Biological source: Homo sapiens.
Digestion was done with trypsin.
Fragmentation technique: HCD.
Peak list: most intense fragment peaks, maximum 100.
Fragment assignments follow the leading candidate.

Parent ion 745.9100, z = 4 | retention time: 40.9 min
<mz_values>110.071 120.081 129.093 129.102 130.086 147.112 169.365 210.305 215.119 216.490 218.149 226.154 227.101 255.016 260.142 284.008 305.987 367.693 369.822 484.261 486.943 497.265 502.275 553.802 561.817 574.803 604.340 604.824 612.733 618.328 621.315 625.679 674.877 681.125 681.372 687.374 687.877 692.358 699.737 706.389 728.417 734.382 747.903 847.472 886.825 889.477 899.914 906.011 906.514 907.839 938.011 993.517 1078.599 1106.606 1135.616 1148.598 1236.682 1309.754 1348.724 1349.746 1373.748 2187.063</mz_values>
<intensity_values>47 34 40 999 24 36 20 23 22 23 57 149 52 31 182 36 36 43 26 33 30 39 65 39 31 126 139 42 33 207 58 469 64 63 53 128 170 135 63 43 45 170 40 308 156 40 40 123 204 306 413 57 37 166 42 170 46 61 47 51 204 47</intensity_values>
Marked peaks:
  147.112 y1 +K
  218.149 y2 +A
  692.358 y6
  1148.598 y10
  574.803 y10++
  1373.748 y12 +PK
  687.374 y12++
  889.477 y16++
  938.011 y17++ +P
  625.679 y17+++
  907.839 y25+++
  681.125 y25++++
  260.142 b2 +MK
  993.517 b9
  497.265 b9++
  1106.606 b10 +I
  553.802 b10++
  747.903 b14++
  129.102 y1-H2O
  130.086 y1-NH3
  1309.754 y12-CH4SO
  906.011 y17-CH4SO++
  1078.599 a10
  226.154 internal KP
  227.101 internal PE
  502.275 internal PPGHI
  110.071 H immonium
  681.372 y25++++ 13C
  687.877 y12++ 13C
  906.514 y17-CH4SO++ 13C
Peptide candidates:
  MKPELLSGHIPPGHIPKPIVM[Oxidation]PDYVAK 90%
Formula: C138H222N34O35S2; Precursor mass error: +1.0 ppm; Order not fixed by the main ion series: M1-K2, P3-H9, P12-H14, P16-K17, P18-M21, P22-V25